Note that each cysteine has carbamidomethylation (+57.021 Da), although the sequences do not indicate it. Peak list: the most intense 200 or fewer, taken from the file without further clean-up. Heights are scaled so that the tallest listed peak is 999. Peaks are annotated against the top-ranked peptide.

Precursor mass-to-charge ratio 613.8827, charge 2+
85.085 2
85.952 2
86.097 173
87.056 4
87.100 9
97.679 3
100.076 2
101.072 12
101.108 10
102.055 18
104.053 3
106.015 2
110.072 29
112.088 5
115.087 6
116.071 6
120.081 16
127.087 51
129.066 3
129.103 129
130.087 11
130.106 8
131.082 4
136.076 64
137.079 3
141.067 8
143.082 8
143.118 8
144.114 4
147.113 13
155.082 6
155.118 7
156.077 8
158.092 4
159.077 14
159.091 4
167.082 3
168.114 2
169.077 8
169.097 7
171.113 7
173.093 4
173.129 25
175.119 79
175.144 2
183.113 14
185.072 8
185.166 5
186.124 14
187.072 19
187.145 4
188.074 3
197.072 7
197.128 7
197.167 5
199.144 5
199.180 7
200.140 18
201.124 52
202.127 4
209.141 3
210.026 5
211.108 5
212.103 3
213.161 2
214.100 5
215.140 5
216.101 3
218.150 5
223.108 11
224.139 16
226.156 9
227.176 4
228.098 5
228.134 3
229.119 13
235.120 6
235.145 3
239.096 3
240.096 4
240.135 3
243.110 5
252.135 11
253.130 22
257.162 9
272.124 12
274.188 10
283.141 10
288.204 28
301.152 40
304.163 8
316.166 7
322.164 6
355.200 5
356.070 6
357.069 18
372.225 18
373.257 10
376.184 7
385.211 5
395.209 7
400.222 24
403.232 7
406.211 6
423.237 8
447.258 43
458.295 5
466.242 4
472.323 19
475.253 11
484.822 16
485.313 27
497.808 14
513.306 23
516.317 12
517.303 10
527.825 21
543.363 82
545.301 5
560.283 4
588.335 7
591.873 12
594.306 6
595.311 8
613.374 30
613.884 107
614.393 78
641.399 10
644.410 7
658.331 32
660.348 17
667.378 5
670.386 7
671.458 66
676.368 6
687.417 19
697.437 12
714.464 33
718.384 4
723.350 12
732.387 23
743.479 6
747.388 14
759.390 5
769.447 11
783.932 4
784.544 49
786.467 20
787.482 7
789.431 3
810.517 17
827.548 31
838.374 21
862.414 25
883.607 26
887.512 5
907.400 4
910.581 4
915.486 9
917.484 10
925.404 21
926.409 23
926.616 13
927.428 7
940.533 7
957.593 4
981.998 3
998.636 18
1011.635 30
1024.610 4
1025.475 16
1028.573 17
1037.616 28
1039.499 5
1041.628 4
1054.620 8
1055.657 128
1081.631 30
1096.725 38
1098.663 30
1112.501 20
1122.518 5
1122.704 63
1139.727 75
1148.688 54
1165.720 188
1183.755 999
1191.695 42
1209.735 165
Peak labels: 175.12 -> y1 +R | 274.19 -> y2 +V | 373.26 -> y3 +V | 472.32 -> y4 +V | 543.36 -> y5 +A | 714.46 -> y6 +K(carb) | 827.55 -> y7 +L | 926.62 -> y8 +V | 1098.66 -> y10 +GD | 186.12 -> b2 +KG | 301.15 -> b3 +D | 400.22 -> b4 +V | 513.31 -> b5 +L | 158.09 -> y1-NH3 | 257.16 -> y2-NH3 | 697.44 -> y6-NH3 | 810.52 -> y7-NH3 | 1024.61 -> y9-NH3 | 1081.63 -> y10-NH3 | 168.11 -> b2-H2O | 169.10 -> b2-NH3 | 283.14 -> b3-H2O | 667.38 -> b6-NH3 | 101.11 -> a1 | 372.23 -> a4 | 485.31 -> a5 | 613.88 -> parent 2+ | 86.10 -> imm. L/I | 112.09 -> imm. R-NH3 | 87.10 -> imm. L/I isotope
Rank 1: KGDVLK(carb)AVVVR (confidence 90%)
Modifications: carbamylation on K6
Molecular formula: C54H99N17O15
Error: +0.2 ppm
Backbone bonds with an ion: 10 of 10
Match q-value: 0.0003
Taxon: Enterobacter cloacae
Observed mass: 1225.751 Da
Residues whose order the peaks leave open: none

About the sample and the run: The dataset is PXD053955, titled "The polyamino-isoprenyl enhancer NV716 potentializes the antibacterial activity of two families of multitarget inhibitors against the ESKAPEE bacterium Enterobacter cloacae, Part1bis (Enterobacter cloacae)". The sample was sourced from Enterobacter cloacae. Digestion: trypsin. Acquisition instrument: Q Exactive Plus. Note that fragments of known charge are reported as if singly charged.